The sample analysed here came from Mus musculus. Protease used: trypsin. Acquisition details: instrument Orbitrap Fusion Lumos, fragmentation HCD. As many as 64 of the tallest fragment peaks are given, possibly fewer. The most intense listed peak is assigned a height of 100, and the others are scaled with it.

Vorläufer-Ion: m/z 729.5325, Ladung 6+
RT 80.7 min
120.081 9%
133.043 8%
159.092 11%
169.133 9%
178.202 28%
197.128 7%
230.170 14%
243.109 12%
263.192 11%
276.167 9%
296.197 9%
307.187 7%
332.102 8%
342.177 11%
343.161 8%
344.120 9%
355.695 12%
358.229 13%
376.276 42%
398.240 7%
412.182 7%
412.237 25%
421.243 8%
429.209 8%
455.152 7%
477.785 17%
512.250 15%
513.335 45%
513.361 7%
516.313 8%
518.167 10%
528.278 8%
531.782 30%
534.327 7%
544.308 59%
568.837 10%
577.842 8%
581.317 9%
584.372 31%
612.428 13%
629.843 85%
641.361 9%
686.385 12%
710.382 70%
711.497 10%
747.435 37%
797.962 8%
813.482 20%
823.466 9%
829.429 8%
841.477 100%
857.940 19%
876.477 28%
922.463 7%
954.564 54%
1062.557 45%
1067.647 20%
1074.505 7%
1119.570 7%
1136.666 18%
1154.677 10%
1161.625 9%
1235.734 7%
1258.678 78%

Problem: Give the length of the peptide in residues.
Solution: Number of residues: 36.

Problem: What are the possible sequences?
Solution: [TMT6plex]-GAWPSILLSVQNVIDC[Carbamidomethyl]GNAGSC[Carbamidomethyl]EGGNDLPVWEYAHK[TMT6plex]
Reliability: confident

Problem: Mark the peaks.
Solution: 841.477 b6 | 629.843 y8^2+ | 1258.678 y8 | 710.382 b5-H2O | 544.308 b3 | 954.564 b7 | 513.335 y2 | 1062.557 y6 | 376.276 y1 | 747.435 y4 | 584.372 y3 | 531.782 y6^2+ | 876.477 y5 | 1067.647 b8 | 813.482 a6 | 857.940 y13^2+ | 1136.666 b9-H2O | 512.250 internal PVWE | 230.170 whole tag | 358.229 b2 | 243.109 internal QN | 686.385 y9^2+ | 342.177 internal VQN | 159.092 Imm-W | 1154.677 b9 | 823.466 b6-H2O | 581.317 y7^2+ | 1161.625 y7 | 169.133 internal PV-CO | 344.120 internal GGND | 641.361 b4 | 429.209 internal SVQN | 343.161 internal NDL | 516.313 a3 | 133.043 Imm-C(cam) | 829.429 y12^2+ | 332.102 internal C[Carbamidomethyl]GN | 922.463 y14^2+ | 197.128 internal PV | 1235.734 b10-H2O | 1074.505 y17^2+

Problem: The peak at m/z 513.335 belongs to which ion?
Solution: Ion: y2. m/z: 513.335. Corresponds to the last 2 residues (HK), charge 1+.

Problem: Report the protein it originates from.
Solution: Cathepsin Z (Ctsz, Q9WUU7), residues 113 to 148.